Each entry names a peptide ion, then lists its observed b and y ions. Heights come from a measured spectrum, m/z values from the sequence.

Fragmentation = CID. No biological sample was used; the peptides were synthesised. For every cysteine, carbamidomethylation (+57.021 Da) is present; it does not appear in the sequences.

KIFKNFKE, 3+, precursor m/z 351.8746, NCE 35
463.261 (100) <y7++>
406.719 (58) <y6++>
333.184 (42) <y5++>
453.782 (33) <b7++>
269.137 (17) <y4++>
423.224 (17) <y3>
537.267 (17) <y4>
148.060 (8) <y1>
276.155 (8) <y2>
517.350 (8) <b4>

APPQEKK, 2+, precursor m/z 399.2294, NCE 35
629.362 (100) <y5>
394.208 (86) <b4>
363.711 (71) <y6++>
523.251 (25) <b5>
169.097 (23) <b2>
275.208 (23) <y2>
315.184 (21) <y5++>
147.113 (11) <y1>
651.346 (8) <b6>
532.309 (5) <y4>
326.177 (4) <b6++>
266.150 (3) <b3>
726.414 (1) <y6>

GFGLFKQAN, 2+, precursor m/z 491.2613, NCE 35
607.320 (100) <y5>
460.251 (48) <y4>
849.462 (45) <b8>
777.425 (37) <y7>
375.203 (34) <b4>
778.425 (23) <b7>
262.119 (20) <b3>
522.271 (16) <b5>
389.716 (10) <b7++>
462.751 (9) <y8++>
205.097 (8) <b2>
720.404 (8) <y6>
360.706 (6) <y6++>
425.235 (6) <b8++>
204.098 (4) <y2>
650.366 (4) <b6>
325.687 (3) <b6++>
332.156 (3) <y3>

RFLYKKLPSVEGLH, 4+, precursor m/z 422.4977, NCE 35
455.225 (100) <y4>
326.182 (47) <y3>
156.077 (31) <y1>
567.345 (29) <b9++>
378.566 (24) <b9+++>
554.293 (20) <y5>
349.555 (18) <b8+++>
411.589 (18) <b10+++>
616.879 (18) <b10++>
369.693 (16) <y7++>
277.650 (14) <y5++>
327.191 (10) <y9+++>
475.303 (10) <b7++>
510.961 (10) <y13+++>
709.911 (10) <b12++>
490.282 (8) <y9++>
228.116 (6) <y4++>
269.161 (6) <y2>
473.610 (6) <b12+++>
523.829 (6) <b8++>
641.325 (6) <y6>
692.403 (6) <y12++>
354.713 (2) <b5++>
461.938 (2) <y12+++>
708.419 (2) <b5>
738.378 (2) <y7>

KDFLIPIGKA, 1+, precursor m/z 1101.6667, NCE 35
485.308 (100) <y5>
1012.619 (75) <b9>
617.366 (72) <b5>
827.503 (39) <b7>
858.545 (38) <y8>
884.524 (21) <b8>
973.572 (16) <y9>
598.392 (9) <y6>
714.419 (8) <b6>
504.282 (4) <b4>
711.476 (4) <y7>
388.255 (2) <y4>
391.198 (2) <b3>

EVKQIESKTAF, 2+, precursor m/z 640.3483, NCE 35
557.809 (100) <b10++>
553.298 (71) <y5>
942.525 (61) <b8>
795.425 (49) <y7>
598.356 (44) <b5>
727.398 (44) <b6>
526.293 (42) <y9++>
682.341 (40) <y6>
522.290 (38) <b9++>
923.483 (32) <y8>
466.266 (20) <y4>
575.827 (20) <y10++>
814.430 (20) <b7>
485.272 (19) <b4>
357.213 (13) <b3>
338.171 (7) <y3>
237.123 (6) <y2>
1043.573 (6) <b9>
299.682 (5) <b5++>
471.766 (5) <b8++>
1051.578 (4) <y9>
1114.610 (4) <b10>
229.118 (3) <b2>
341.674 (3) <y6++>
398.216 (3) <y7++>
462.245 (3) <y8++>
407.719 (1) <b7++>
1150.647 (1) <y10>

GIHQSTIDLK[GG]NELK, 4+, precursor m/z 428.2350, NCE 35
487.269 (100) <y7++>
543.811 (33) <y8++>
369.201 (26) <b7++>
362.877 (17) <y8+++>
624.310 (16) <b6>
171.113 (12) <b2>
312.659 (11) <b6++>
389.239 (10) <y3>
484.248 (8) <b12+++>
373.214 (7) <y5++>
403.219 (6) <b10+++>
513.942 (6) <y12+++>
468.256 (5) <y11+++>
147.113 (4) <y1>
325.182 (4) <y7+++>
521.942 (4) <b13+++>
604.325 (4) <b10++>
725.868 (4) <b12++>
260.197 (3) <y2>
396.559 (3) <y9+++>
523.262 (3) <b5>
551.637 (3) <y13+++>
737.394 (3) <b7>
262.135 (2) <b5++>
308.172 (2) <b3>
503.282 (2) <y4>
594.335 (2) <y9++>
130.602 (1) <y2++>
249.145 (1) <y5+++>
286.840 (1) <y6+++>
745.420 (1) <y5>

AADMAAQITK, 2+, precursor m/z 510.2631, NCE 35
560.340 (100) <y5>
631.377 (94) <y6>
877.445 (77) <y8>
460.186 (71) <b5>
489.303 (51) <y4>
873.413 (49) <b9>
439.226 (40) <y8++>
258.108 (37) <b3>
361.245 (34) <y3>
531.223 (34) <b6>
762.418 (31) <y7>
772.366 (31) <b8>
248.160 (29) <y2>
389.149 (29) <b4>
659.282 (20) <b7>
474.745 (14) <y9++>
147.113 (6) <y1>
381.713 (3) <y7++>

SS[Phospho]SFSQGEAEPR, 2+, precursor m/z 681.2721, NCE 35
272.172 (100) <y2>
658.315 (76) <y6>
873.406 (71) <y8>
472.251 (57) <y4>
401.214 (50) <y3>
1090.372 (36) <b10>
786.374 (26) <y7>
601.294 (17) <y5>
1020.474 (17) <y9>
961.330 (12) <b9>
704.229 (10) <b6>
576.170 (7) <b5>
890.293 (7) <b8>
510.741 (5) <y9++>
637.756 (5) <y11++>
1187.425 (5) <b11>
255.038 (2) <b2>
342.070 (2) <b3>
437.207 (2) <y8++>

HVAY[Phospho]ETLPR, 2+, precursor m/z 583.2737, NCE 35
929.413 (100) <y7>
237.135 (27) <b2>
272.172 (21) <y2>
1028.481 (17) <y8>
894.376 (14) <b7>
858.376 (12) <y6>
486.303 (6) <y4>
514.744 (4) <y8++>
680.244 (4) <b5>
385.256 (3) <y3>
615.346 (3) <y5>
551.201 (2) <b4>
175.119 (1) <y1>
308.172 (1) <b3>
781.292 (1) <b6>

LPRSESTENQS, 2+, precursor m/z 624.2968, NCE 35
571.775 (100) <b10++>
900.442 (32) <b8>
1014.485 (25) <b9>
507.746 (18) <b9++>
567.755 (13) <y10++>
583.320 (13) <b5>
771.400 (13) <b7>
670.352 (9) <b6>
578.242 (8) <y5>
348.151 (6) <y3>
665.274 (5) <y6>
234.108 (4) <y2>
367.245 (4) <b3>
450.725 (4) <b8++>
477.194 (3) <y4>
881.348 (3) <y8>
454.277 (1) <b4>
1037.449 (1) <y9>

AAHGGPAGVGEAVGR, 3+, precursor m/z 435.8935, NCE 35
359.685 (100) <b9++>
588.310 (81) <y6>
488.236 (71) <b12++>
452.717 (63) <b11++>
402.246 (52) <y4>
331.209 (35) <y3>
388.196 (33) <b10++>
718.363 (30) <b9>
294.659 (29) <y6++>
531.289 (27) <y5>
537.770 (27) <b13++>
619.295 (26) <b8>
232.140 (22) <y2>
562.273 (8) <b7>
344.193 (7) <y7++>
372.704 (5) <y8++>
566.281 (5) <b14++>
310.151 (4) <b8++>
775.385 (4) <b10>
175.119 (3) <y1>
266.148 (3) <y5++>
513.770 (3) <y12++>
201.627 (2) <y4++>
337.162 (2) <b4>
408.222 (2) <y9++>
485.259 (2) <y11++>
491.236 (2) <b6>
281.640 (1) <b7++>
394.183 (1) <b5>
744.400 (1) <y8>

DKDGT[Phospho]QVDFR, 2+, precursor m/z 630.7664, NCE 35
322.187 (100) <y2>
939.346 (66) <b8>
573.253 (40) <y9++>
664.341 (13) <y5>
536.283 (10) <y4>
437.214 (7) <y3>
824.319 (7) <b7>
1017.404 (7) <y8>
244.129 (4) <b2>
359.156 (4) <b3>
902.377 (4) <y7>
597.192 (2) <b5>
725.250 (2) <b6>
412.663 (1) <b7++>
416.178 (1) <b4>
1086.414 (1) <b9>